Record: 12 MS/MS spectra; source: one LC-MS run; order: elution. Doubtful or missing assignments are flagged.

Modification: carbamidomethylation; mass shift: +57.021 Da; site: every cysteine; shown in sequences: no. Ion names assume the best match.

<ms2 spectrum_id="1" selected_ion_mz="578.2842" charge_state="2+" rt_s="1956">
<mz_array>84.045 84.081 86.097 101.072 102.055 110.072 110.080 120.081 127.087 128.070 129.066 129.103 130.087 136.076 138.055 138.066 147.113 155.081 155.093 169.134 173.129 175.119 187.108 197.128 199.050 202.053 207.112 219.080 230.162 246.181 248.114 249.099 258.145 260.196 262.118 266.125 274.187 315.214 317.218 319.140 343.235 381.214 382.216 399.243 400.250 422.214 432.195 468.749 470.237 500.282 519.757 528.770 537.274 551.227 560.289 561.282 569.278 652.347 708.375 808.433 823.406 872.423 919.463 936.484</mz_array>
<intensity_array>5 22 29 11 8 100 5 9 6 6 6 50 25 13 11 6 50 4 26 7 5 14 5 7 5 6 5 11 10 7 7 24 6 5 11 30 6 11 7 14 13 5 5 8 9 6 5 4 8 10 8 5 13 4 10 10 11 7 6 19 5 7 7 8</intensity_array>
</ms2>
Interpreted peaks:
y1 +R: 175.119
y2 +V: 274.187
y4 +PE: 500.282
y6 +AH: 708.375
y7 +D: 823.406
y8 +L: 936.484
y8^2: 468.749
b2 +AM[+15.9949]: 219.080
y8-17: 919.463
b2-64: 155.081
b6-18^2: 319.140
prec-17^2: 569.278
imm E-18: 84.045
imm L/I: 86.097
imm E: 102.055
imm H: 110.072
Candidate: AM[+15.9949]LDAHPEVR at M+1 (weak, 60%); alternatively something unlisted (weak, 40%)
Measured neutral mass: 1154.554 Da (M+1 peak)

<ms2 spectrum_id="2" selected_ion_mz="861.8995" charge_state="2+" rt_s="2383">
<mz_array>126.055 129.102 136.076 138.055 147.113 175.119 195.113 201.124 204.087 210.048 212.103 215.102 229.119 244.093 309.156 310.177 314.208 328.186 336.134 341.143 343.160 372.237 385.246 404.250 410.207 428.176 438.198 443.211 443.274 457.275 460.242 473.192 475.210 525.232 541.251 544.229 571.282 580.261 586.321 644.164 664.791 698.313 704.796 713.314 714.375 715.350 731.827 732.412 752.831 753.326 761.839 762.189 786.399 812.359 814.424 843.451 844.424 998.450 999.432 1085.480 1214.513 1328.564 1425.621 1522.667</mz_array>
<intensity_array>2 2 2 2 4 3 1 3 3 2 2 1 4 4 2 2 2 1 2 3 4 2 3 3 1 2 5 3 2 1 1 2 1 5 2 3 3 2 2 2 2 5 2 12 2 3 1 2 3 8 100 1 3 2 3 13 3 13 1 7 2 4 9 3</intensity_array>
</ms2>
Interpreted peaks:
y2 +CR[+0.9840]: 336.134
y3 +H: 473.192
y4 +A: 544.229
y9: 998.450
y10 +S: 1085.480
y11 +E: 1214.513
y12 +N: 1328.564
y12^2: 664.791
y13 +P: 1425.621
y13^2: 713.314
y14 +P: 1522.667
y14^2: 761.839
y15^2 +T: 812.359
b2 +VT: 201.124
y13-17^2: 704.796
y14-18^2: 752.831
y14-17^2: 753.326
int. PP: 195.113
int. PN: 212.103
int. NE: 244.093
int. PPN: 309.156
int. PNE: 341.143
int. PNES: 428.176
int. PPNE: 438.198
int. PPNES: 525.232
Candidate: VTPPNESPSNGVAHCR[+0.9840] (weak, 50%); alternatively VTPPNESPSN[+0.9840]GVAHCR (very weak, 35%); alternatively something unlisted (very weak, 15%)
Protein: UPF0375 protein ule-4 (ule-4, O62053)
Taxon: Caenorhabditis elegans
Measured neutral mass: 1721.784 Da

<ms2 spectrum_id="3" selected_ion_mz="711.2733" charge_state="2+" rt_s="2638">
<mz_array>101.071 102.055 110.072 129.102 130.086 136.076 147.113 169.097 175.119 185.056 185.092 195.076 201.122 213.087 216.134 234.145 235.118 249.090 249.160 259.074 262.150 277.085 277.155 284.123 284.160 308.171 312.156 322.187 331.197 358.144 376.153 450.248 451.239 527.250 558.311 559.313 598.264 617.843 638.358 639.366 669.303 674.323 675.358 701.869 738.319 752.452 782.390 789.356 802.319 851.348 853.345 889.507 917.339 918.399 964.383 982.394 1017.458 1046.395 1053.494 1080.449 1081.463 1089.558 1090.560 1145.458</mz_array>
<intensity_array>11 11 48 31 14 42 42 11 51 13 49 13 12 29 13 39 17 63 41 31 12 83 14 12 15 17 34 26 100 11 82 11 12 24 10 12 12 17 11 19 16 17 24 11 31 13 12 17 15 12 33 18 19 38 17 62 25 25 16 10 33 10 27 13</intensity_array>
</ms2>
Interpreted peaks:
y1 +R: 175.119
y2 +F: 322.187
y6: 802.319
y7 +D: 917.339
y8 +E: 1046.395
y9 +V: 1145.458
b2 +M[+15.9949]E: 277.085
b3 +V: 376.153
b2-64: 213.087
b2-18: 259.074
b3-64: 312.156
b3-18: 358.144
a2: 249.090
imm E: 102.055
Candidate: M[+15.9949]EVEDGM[+31.9898]MEFR (weak, 45%); alternatively M[+15.9949]EVEDGMM[+31.9898]EFR (weak, 40%)
Protein: Nematode cuticle collagen N-terminal domain-containing protein (col-140, Q19813)
Taxon: Caenorhabditis elegans
Measured neutral mass: 1420.532 Da

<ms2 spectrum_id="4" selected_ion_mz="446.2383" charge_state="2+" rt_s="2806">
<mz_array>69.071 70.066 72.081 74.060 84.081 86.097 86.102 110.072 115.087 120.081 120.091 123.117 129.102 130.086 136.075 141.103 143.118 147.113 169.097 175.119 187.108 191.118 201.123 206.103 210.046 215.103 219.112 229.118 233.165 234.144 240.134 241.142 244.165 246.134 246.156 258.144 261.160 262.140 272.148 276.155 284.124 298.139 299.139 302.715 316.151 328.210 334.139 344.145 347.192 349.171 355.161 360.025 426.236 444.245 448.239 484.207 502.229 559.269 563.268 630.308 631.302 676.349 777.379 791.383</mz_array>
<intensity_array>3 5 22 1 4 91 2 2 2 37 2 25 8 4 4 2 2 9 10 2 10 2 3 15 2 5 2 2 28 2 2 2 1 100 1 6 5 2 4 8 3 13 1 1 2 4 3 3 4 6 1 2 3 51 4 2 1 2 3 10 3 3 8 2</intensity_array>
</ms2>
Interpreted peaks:
y1 +K: 147.113
y2 +E: 276.155
y3 +A: 347.192
y4 +P: 444.245
y5 +D: 559.269
y6 +A: 630.308
y7 +F: 777.379
b2 +IF: 261.160
y1-18: 129.102
y1-17: 130.086
y2-18: 258.144
y4-18: 426.236
a2: 233.165
int. PA-28: 141.103
int. PA: 169.097
int. FA-28: 191.118
int. FA: 219.112
int. ADP: 284.124
int. PAE: 298.139
int. FAD: 334.139
int. ADPA: 355.161
imm P: 70.066
imm K-17: 84.081
imm L/I: 86.097
imm F: 120.081
Candidate: IFADPAEK at M+1 (very strong, 99%)
Modifications: none
Protein: long-chain-fatty-acid--CoA ligase (acs-17, A0A4V0ING4)
Taxon: Caenorhabditis elegans
Measured neutral mass: 890.462 Da (M+1 peak)

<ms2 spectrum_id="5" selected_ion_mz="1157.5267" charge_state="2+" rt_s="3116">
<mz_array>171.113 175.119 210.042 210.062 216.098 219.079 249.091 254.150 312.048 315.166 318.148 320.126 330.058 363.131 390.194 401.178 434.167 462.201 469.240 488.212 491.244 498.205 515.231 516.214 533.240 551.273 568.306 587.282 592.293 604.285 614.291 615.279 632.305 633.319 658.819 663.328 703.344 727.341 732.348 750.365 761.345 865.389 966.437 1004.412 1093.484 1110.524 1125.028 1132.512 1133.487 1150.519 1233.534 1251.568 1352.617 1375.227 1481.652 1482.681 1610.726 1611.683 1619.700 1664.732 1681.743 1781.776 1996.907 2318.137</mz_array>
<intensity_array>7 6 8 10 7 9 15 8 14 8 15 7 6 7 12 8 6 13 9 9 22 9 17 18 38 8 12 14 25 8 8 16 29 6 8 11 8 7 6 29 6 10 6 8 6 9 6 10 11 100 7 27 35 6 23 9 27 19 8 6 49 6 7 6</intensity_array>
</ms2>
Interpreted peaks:
y3 +NEK: 390.194
y4 +T: 491.244
y5 +T: 592.293
y6 +A: 663.328
y7 +S: 750.365
y8 +D: 865.389
y9 +T: 966.437
y11 +PS: 1150.519
y12 +T: 1251.568
y13 +T: 1352.617
y14 +E: 1481.652
y16 +AE: 1681.743
b2 +VA: 171.113
b3 +M[+15.9949]: 318.148
b5 +TN: 533.240
b6 +V: 632.305
b7 +A: 703.344
y7-18: 732.348
y11-18: 1132.512
y11-17: 1133.487
y16-17: 1664.732
b3-64: 254.150
b5-64: 469.240
b5-18: 515.231
b5-17: 516.214
b6-64: 568.306
b6-18: 614.291
b6-17: 615.279
prec-64^2: 1125.028
int. TN: 216.098
int. AM[+15.9949]: 219.079
int. M[+15.9949]T: 249.091
int. TNV: 315.166
int. AM[+15.9949]T: 320.126
int. M[+15.9949]TN: 363.131
int. AM[+15.9949]TN: 434.167
int. M[+15.9949]TNV: 462.201
Candidate: VAM[+15.9949]TNVAEETTPSTDSATTNEK at M+1 (very strong, 99%)
Modifications: oxidation on M3
Protein: Tetratricopeptide SHNi-TPR domain-containing protein (nasp-2, O17687)
Taxon: Caenorhabditis elegans
Measured neutral mass: 2313.039 Da (M+1 peak)

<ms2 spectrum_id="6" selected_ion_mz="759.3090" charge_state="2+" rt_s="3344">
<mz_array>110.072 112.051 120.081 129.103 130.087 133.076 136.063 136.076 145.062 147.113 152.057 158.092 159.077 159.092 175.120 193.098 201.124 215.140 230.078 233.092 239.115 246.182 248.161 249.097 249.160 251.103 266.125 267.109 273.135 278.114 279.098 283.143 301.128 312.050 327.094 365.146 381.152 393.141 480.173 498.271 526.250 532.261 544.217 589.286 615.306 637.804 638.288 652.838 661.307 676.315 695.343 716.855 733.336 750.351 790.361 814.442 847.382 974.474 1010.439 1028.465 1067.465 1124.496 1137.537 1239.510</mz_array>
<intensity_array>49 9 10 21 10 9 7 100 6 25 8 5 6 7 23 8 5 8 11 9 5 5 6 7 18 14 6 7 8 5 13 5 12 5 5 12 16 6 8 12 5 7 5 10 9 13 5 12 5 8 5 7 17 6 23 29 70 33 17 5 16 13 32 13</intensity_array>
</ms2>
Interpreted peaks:
y5: 532.261
y6 +G: 589.286
y7 +S: 676.315
y8 +G: 733.336
y9 +G: 790.361
y10 +G: 847.382
y11 +Y: 1010.439
y12 +G: 1067.465
y13 +G: 1124.496
y14 +N[+0.9840]: 1239.510
b2 +YD: 279.098
a2: 251.103
int. N[+0.9840]GG: 230.078
int. GGY: 278.114
int. N[+0.9840]GGY: 393.141
imm Y: 136.076
imm W: 159.092
Candidate: YDN[+0.9840]GGYGGGSGGGGRW (strong, 90%)
Modifications: deamidation on N3
Protein: RNA helicase (ddx-17, Q9XUW5)
Taxon: Caenorhabditis elegans
Measured neutral mass: 1516.603 Da

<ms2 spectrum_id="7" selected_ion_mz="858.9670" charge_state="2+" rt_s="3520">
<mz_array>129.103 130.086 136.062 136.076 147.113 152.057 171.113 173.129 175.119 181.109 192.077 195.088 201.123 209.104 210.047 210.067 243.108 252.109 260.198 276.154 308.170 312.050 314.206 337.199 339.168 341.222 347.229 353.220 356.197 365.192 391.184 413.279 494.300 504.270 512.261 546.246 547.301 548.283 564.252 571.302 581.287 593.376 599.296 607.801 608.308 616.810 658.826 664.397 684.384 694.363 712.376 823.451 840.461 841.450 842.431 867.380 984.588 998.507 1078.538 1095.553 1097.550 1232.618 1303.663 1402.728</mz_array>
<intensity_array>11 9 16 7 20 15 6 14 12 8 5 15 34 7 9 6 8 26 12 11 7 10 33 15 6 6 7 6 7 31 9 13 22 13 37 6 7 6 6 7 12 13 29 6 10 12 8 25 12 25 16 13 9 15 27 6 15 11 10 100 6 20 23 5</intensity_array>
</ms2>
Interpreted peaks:
y1 +R: 175.119
y9: 998.507
y10 +P: 1095.553
y10^2: 548.283
y11 +H: 1232.618
y11^2: 616.810
y12 +A: 1303.663
y13 +V: 1402.728
b2 +SI: 201.123
b3 +L: 314.206
b4 +V: 413.279
y10-17: 1078.538
y11-18^2: 607.801
y11-17^2: 608.308
a2: 173.129
int. VAH: 308.170
int. NIH: 365.192
Candidate: SILVAHPSGNIHEVSR at M+1 (strong, 90%)
Modifications: none
Protein: ER membrane protein complex subunit 1 (emc-1, H2L0C0)
Taxon: Caenorhabditis elegans
Measured neutral mass: 1715.919 Da (M+1 peak)

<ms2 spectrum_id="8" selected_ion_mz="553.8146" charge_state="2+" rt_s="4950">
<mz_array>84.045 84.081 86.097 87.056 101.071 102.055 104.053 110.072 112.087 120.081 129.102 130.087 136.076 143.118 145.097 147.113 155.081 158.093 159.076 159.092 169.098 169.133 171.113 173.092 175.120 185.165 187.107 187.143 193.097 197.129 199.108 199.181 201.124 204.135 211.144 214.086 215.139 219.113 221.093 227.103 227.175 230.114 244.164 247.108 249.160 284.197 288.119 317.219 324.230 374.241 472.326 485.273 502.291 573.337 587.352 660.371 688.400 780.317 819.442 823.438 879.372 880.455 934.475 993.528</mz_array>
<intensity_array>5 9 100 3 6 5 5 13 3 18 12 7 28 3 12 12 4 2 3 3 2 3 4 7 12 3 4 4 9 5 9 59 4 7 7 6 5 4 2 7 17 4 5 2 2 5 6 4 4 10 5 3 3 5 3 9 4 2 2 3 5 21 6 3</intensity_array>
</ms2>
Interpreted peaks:
y1 +K: 147.113
y2 +G: 204.135
y3 +L: 317.219
y4 +G: 374.241
y6 +AQ: 573.337
y7 +S: 660.371
y8 +Y: 823.438
y9 +G: 880.455
y10 +L: 993.528
b2 +LL: 227.175
b3 +G: 284.197
y1-18: 129.102
y1-17: 130.087
y2-17: 187.107
y5-17: 485.273
a2: 199.181
int. LG-28: 143.118
int. SA: 159.076
int. LG: 171.113
int. GY-28: 193.097
int. GY: 221.093
imm Q-17: 84.045
imm K-17: 84.081
imm L/I: 86.097
imm Q: 101.071
imm Y: 136.076
Candidate: LLGYSAQGLGK (very strong, 99%)
Modifications: none
Measured neutral mass: 1105.615 Da

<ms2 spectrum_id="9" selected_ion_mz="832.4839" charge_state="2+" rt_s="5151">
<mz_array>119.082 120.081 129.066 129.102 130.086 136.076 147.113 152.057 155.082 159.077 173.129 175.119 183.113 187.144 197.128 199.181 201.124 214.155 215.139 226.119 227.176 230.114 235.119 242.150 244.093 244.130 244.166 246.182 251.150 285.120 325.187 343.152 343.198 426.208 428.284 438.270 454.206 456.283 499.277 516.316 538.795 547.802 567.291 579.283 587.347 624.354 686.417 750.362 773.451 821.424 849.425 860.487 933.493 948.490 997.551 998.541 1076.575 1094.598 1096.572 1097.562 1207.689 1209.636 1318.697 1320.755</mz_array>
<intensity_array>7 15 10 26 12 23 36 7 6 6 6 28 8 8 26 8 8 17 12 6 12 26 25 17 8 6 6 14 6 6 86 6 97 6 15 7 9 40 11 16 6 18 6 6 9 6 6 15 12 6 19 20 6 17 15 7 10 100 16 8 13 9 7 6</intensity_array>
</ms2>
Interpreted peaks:
y1 +K: 147.113
y2 +V: 246.182
y5 +GNV: 516.316
y8 +GTV: 773.451
y9 +S: 860.487
y10 +H: 997.551
y10^2: 499.277
y11 +P: 1094.598
y11^2: 547.802
y12 +L: 1207.689
y13 +I: 1320.755
b2 +IT: 215.139
b3 +Q: 343.198
b4 +I: 456.283
b13: 1318.697
y1-18: 129.102
y1-17: 130.086
y11-18: 1076.575
y11-18^2: 538.795
b2-18: 197.128
b3-18: 325.187
b4-18: 438.270
a2: 187.144
a4: 428.284
int. GT: 159.077
int. TV-28: 173.129
int. TV-18: 183.113
int. IL-28: 199.181
int. TV: 201.124
int. QI-28: 214.155
int. IL: 227.176
int. TQ: 230.114
int. PH: 235.119
int. QI: 242.150
Candidate: ITQILPHSGTVGNVVK at M+1 (very strong, 99%)
Modifications: none
Protein: Actin-related protein 2/3 complex subunit (arx-3, A0A3P6PCS5)
Taxon: Caenorhabditis elegans
Measured neutral mass: 1662.953 Da (M+1 peak)

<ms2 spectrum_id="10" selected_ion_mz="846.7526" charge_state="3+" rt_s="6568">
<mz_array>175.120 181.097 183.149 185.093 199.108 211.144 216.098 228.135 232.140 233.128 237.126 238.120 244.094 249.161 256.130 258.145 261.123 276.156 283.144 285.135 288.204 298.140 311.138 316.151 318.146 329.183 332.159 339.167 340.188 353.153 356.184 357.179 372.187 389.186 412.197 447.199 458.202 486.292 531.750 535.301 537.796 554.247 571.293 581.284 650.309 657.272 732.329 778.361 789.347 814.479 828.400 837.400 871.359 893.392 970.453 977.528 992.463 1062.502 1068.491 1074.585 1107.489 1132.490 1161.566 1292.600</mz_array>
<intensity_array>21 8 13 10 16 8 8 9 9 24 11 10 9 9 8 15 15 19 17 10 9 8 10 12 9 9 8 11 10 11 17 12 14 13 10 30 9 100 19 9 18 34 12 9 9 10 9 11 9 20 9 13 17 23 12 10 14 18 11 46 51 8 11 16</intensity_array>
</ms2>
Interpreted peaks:
y2 +EK: 276.156
y4 +PI: 486.292
y9: 977.528
y10 +P: 1074.585
y10^2: 537.796
b5: 650.309
b7 +GA: 778.361
b8 +D: 893.392
b8^2: 447.199
b9 +V: 992.463
b10 +D: 1107.489
b10^2: 554.247
b14^2: 732.329
y2-18: 258.145
b3-18: 356.184
int. PT-18: 181.097
int. IP-28: 183.149
int. PT: 199.108
int. IP: 211.144
int. GAS: 216.098
int. PY-28: 233.128
int. PTG-18: 238.120
int. GAD: 244.094
int. PTG: 256.130
int. PY: 261.123
int. HF: 285.135
int. PYG: 318.146
int. GASI: 329.183
int. PIE: 340.188
int. PTGT: 357.179
int. PYGA: 389.186
Candidate: HVHFEGADVDPTGTPYGASIPIEK at M+1 (strong, 90%)
Modifications: none
Protein: sulfite oxidase (suox-1, Q9XTQ8)
Taxon: Caenorhabditis elegans
Measured neutral mass: 2537.236 Da (M+1 peak)

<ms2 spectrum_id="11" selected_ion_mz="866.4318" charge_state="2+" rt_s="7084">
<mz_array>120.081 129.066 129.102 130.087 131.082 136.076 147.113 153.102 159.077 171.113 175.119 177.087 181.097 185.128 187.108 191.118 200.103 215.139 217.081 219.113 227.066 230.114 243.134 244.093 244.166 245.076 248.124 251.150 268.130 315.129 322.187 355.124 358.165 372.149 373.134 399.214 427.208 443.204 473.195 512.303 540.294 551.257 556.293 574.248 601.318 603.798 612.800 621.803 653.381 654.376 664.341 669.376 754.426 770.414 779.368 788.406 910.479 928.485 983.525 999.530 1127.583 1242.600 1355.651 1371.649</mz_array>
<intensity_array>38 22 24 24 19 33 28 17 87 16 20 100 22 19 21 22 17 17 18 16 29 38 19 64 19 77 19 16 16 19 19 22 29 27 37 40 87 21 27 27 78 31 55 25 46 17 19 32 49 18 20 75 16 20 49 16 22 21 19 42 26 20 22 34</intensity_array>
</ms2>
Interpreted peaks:
y2 +SA: 177.087
y3 +A: 248.124
b2 +AF: 219.113
b4 +AH[+15.9949]: 443.204
b5 +L: 556.293
b6 +I: 669.376
b7 +T: 770.414
b9 +TG: 928.485
b10 +A: 999.530
b11 +Q: 1127.583
b12 +D: 1242.600
b12^2: 621.803
b13 +E: 1371.649
y2-18: 159.077
y3-18: 230.114
b9-18: 910.479
b12-18^2: 612.800
a2: 191.118
int. AQD: 315.129
int. QDE-18: 355.124
int. GAQD: 372.149
int. QDE: 373.134
imm F: 120.081
Candidate: AFAH[+15.9949]LITTGAQDELASA (weak, 50%); alternatively something unlisted (weak, 50%)
Measured neutral mass: 1730.849 Da

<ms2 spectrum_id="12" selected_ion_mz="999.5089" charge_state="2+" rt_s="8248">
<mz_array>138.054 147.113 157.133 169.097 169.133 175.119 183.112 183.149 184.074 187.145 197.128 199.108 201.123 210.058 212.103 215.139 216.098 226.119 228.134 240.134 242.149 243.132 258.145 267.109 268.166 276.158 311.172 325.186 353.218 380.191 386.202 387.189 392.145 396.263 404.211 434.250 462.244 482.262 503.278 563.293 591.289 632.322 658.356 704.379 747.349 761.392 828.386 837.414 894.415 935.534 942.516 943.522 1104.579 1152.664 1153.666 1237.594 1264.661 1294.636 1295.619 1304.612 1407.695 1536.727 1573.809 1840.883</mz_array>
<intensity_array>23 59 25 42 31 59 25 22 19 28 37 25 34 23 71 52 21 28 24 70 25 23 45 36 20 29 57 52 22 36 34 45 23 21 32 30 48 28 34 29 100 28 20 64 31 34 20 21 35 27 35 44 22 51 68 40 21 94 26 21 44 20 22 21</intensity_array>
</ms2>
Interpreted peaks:
y1 +K: 147.113
y2 +E: 276.158
y3 +Q: 404.211
y4 +V: 503.278
y5 +E: 632.322
y6 +D: 747.349
y7 +F: 894.415
y10 +PFV: 1237.594
y11 +G: 1294.636
y12 +I: 1407.695
y13 +E: 1536.727
y14^2 +H: 837.414
b2 +PN: 212.103
b3 +L: 325.186
b4 +H: 462.244
b5 +E: 591.289
b6 +I: 704.379
b7 +G: 761.392
b10 +PFV: 1104.579
y2-18: 258.145
y3-18: 386.202
y3-17: 387.189
a4: 434.250
a5: 563.293
int. EI-28: 215.139
int. NL: 228.134
int. EI: 243.132
int. HE: 267.109
int. IGP: 268.166
int. LHE: 380.191
int. FDE: 392.145
Candidate: PNLHEIGPFVFDEVQEK (very strong, 99%)
Modifications: none
Protein: Sensory neuron membrane protein 2 (scav-3, Q9XTT3)
Taxon: Caenorhabditis elegans
Measured neutral mass: 1997.003 Da

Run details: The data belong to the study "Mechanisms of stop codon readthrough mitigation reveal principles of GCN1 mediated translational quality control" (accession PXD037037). Species listed for the study: Caenorhabditis elegans and Homo sapiens. enzyme=trypsin. Recorded with HCD fragmentation (instrument: Q Exactive HF).